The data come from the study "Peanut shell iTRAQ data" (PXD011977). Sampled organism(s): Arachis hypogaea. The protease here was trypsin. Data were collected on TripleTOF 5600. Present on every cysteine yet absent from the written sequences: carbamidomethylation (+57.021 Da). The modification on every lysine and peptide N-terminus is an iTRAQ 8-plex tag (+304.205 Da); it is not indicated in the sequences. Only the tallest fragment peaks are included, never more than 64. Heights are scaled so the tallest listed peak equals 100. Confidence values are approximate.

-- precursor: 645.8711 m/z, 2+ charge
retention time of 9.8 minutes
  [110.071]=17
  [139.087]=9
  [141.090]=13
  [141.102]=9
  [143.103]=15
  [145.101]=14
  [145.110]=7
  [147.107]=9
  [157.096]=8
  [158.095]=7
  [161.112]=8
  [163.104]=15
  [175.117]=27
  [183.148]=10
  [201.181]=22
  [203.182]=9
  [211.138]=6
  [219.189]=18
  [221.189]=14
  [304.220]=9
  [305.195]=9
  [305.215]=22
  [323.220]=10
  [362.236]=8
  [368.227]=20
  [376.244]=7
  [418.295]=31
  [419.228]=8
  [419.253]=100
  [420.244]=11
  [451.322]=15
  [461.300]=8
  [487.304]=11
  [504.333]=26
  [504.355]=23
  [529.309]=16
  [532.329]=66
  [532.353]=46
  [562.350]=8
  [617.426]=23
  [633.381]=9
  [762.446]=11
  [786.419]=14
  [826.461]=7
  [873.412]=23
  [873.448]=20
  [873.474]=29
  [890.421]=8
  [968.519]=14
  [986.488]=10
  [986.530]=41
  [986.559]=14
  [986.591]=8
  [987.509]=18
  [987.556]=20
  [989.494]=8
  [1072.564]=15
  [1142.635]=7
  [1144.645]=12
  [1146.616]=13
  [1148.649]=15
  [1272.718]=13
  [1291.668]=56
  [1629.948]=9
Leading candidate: LSGAEGSPIR - very likely, 90%
Elemental formula: C48[13C]7H95N16[15N]O18 | Calculated monoisotopic mass: 1289.7246 Da | Mass error: +2.3 ppm | Cleavages seen: 6 of 9 | Measured neutral mass: 1289.728 Da | Order not fixed by the main ion series: G6-I9
Peaks accounted for: 175.12 (y(1)), 529.31 (y(5)), 786.42 (y(8)), 873.45 (y(9)), 418.30 (b(1)), 562.35 (b(3)), 633.38 (b(4)), 158.10 (y(1)-17), 368.23 (y(3)-17), 305.22 (cleaved tag)